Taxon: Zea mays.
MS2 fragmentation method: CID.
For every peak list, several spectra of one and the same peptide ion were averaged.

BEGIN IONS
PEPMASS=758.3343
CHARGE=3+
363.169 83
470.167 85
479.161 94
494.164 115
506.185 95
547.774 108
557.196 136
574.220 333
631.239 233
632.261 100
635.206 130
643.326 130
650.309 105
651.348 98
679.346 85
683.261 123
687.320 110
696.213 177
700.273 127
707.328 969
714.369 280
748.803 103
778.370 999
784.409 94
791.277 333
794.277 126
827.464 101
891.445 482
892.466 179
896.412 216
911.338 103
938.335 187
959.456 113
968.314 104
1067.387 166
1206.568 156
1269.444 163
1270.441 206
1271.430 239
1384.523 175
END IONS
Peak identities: 494.164 is GC(+57.02)FE internal | 557.196 is b5-17 | 574.220 is b5 | 631.239 is b6 | 643.326 is y7-64 | 650.309 is y6 | 707.328 is y7 | 714.369 is y8-64 | 778.370 is y8 | 791.277 is b7 | 891.445 is y9 | 938.335 is b8 | 1067.387 is b9 | 1206.568 is y12 | 1269.444 is b11 | 1270.441 is b11 isotope | 1271.430 is b11 2nd isotope
Peptide: VC(+57.02)DAQGC(+57.02)FESDLLAGM(+15.99)DAAVK
Confidence: 0.99
Chemical formula: C93H149N25O35S3 | Calculated mass: 2271.9810 Da | Intensity explained: 66%